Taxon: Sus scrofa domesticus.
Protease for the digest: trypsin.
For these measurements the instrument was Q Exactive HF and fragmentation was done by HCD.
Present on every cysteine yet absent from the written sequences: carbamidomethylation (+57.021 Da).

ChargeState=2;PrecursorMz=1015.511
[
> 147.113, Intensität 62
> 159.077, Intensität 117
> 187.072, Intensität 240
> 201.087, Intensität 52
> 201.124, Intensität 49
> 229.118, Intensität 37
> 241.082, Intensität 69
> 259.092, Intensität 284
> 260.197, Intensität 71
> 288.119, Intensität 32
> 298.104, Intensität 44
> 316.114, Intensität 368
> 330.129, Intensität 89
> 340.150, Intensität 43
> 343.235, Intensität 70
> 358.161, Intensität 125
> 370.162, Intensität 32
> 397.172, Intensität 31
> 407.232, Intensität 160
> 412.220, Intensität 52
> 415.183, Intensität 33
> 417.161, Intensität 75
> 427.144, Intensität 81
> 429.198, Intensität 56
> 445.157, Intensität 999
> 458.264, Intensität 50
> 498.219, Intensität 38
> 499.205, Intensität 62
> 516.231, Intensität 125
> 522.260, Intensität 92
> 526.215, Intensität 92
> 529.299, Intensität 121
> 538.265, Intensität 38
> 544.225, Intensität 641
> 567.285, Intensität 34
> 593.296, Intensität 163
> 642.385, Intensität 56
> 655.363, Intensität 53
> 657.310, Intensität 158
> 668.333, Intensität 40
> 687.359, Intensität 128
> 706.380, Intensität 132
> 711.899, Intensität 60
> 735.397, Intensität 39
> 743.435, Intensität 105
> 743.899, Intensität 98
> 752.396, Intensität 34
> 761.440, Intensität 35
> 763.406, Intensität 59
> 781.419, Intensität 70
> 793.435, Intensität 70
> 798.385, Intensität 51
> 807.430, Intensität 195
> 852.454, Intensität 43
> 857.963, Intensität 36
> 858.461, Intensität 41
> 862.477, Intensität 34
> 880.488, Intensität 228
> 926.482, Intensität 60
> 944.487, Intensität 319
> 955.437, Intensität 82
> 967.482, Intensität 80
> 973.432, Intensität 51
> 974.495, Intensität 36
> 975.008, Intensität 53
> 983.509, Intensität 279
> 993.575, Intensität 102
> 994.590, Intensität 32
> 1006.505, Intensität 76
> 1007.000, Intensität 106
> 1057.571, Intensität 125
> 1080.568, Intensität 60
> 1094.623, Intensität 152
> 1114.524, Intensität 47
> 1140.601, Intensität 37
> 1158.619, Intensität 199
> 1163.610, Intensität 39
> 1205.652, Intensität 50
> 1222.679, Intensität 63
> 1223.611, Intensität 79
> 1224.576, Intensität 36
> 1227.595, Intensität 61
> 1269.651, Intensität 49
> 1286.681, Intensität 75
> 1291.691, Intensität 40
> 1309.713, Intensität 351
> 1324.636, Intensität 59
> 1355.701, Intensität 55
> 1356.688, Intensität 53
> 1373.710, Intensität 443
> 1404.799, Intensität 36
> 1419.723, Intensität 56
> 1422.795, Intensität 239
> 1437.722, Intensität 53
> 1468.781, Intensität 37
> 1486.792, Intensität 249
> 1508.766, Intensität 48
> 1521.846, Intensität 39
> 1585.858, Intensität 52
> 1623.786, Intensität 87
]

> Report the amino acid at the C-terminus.
K, lysine.

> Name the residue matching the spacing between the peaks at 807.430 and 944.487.
The gap amounts to 137.057; the matching residue is histidine (H) at residue mass 137.059.

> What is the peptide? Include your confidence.
* DAEEVISQTIHTIADM[+15.9949]IK | confident

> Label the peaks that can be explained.
- 445.157: b4
- 544.225: b5
- 1373.710: y12
- 316.114: b3
- 1309.713: y12-CH4SO
- 944.487: y8
- 259.092: int. EE
- 983.509: precursor-CH4SO²⁺
- 1486.792: y13
- 187.072: b2
- 1422.795: y13-CH4SO
- 880.488: y8-CH4SO
- 1158.619: y10
- 807.430: y7
- 593.296: y5
- 407.232: y3
- 657.310: b6
- 1094.623: y10-CH4SO
- 706.380: y6
- 687.359: y12²⁺
- 358.161: int. EEV
- 1057.571: y9
- 516.231: a5
- 529.299: y5-CH4SO
- 159.077: a2
- 1007.000: precursor-NH3²⁺
- 743.435: y7-CH4SO
- 993.575: y9-CH4SO
- 743.899: y13²⁺
- 522.260: y4
- 526.215: b5-H2O
- 330.129: int. AEE
- 1623.786: b15
- 955.437: b9-H2O
- 427.144: b4-H2O
- 1006.505: precursor-H2O²⁺
- 1286.681: y11
- 417.161: a4
- 260.197: y2
- 793.435: y14²⁺
- 343.235: y3-CH4SO
- 241.082: int. EE-H2O
- 1222.679: y11-CH4SO
- 147.113: y1
- 926.482: y8-H2O
- 711.899: y13-CH4SO²⁺
- 1324.636: b12
- 642.385: y6-CH4SO
- 1419.723: b13-H2O
- 429.198: int. AEEV
- 1355.701: y12-H2O
- 1437.722: b13
- 1356.688: y12-NH3
- 655.363: y12-CH4SO²⁺
- 1585.858: y14
- 201.087: int. AE
- 458.264: y4-CH4SO
- 1269.651: y11-NH3
- 201.124: int. IS
- 1508.766: b14
- 298.104: b3-H2O
- 340.150: int. EEV-H2O
- 858.461: y15²⁺+i
- 1468.781: y13-H2O
- 229.118: int. EV
- 1140.601: y10-H2O
- 857.963: y15²⁺
- 761.440: y14-CH4SO²⁺
- 288.119: a3

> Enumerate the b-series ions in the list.
b2, b3, b4, b5, b6, b12, b13, b14 and b15.

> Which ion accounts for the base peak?
m/z 445.157 = b4; the first 4 residues (DAEE), charge 1+.

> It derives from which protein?
Collagen alpha-1(VI) chain (A0A480QX91), residues 223 to 240 (other genes whose proteins hold it: 5).

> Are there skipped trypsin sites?
Missed cleavages: none.